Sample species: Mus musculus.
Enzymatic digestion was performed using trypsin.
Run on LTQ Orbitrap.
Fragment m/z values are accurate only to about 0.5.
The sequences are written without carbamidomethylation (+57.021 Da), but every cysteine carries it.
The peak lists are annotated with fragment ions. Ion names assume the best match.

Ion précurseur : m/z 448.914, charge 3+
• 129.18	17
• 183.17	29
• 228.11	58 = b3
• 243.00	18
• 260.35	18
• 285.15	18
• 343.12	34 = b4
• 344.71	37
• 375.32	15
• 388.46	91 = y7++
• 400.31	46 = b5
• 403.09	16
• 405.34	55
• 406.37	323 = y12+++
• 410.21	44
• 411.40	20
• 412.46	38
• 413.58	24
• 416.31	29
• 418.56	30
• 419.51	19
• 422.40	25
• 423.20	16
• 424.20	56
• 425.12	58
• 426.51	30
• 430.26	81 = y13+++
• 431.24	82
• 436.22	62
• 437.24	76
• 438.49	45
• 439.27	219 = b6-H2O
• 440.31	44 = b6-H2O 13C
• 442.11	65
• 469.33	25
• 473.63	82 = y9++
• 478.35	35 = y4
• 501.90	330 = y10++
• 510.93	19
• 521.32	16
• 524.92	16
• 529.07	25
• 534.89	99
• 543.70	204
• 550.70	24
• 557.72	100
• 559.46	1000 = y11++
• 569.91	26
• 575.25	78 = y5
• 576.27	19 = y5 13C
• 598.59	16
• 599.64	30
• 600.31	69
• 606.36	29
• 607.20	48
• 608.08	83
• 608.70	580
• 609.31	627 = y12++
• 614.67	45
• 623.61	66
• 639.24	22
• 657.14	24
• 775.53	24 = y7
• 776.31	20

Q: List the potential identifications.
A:
- GAVDGGLSIPHSTK[Label:13C(6)] [very high]